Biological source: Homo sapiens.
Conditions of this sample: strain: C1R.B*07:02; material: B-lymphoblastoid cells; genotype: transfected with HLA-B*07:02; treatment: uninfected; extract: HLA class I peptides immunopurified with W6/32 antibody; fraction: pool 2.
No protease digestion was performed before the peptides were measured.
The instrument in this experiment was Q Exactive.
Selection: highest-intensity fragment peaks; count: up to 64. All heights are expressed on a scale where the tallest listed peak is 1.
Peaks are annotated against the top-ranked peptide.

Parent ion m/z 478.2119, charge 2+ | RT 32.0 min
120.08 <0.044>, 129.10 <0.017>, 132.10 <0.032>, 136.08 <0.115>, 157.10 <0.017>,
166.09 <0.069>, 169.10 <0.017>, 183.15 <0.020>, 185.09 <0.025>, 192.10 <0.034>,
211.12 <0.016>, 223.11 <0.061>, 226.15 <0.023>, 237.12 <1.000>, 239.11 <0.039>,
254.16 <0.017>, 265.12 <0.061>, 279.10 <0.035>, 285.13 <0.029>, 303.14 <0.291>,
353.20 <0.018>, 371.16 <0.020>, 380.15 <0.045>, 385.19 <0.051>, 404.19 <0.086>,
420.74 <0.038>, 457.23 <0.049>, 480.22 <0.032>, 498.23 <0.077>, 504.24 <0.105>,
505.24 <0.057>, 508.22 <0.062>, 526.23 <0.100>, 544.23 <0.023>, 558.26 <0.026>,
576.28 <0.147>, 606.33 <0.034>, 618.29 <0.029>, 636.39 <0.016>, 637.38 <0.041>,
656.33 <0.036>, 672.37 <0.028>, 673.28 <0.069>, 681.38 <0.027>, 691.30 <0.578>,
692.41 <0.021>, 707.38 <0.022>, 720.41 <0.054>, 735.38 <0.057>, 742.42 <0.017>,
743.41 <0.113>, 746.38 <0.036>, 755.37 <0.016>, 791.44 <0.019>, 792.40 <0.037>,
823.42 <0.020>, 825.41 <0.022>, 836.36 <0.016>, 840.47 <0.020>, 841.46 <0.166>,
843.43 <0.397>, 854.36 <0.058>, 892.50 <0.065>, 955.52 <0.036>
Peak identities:
- 120.08: F immonium
- 136.08: Y immonium
- 166.09: y1
- 211.12: int(TH-28)
- 237.12: a2
- 239.11: int(TH)
- 265.12: b2
- 279.10: int(YD)
- 285.13: y2-18
- 303.14: y2
- 380.15: b3
- 404.19: y3
- 505.24: y4
- 558.26: y5-18
- 576.28: y5
- 691.30: y6
- 836.36: y7-18
- 854.36: y7
What it could be:
  TYDATTHF, probability 99%
Mods: none | Chemical formula: C43H58N10O15 | Share of listed intensity explained: 55% | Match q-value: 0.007 | Precursor neutral mass: 954.409 Da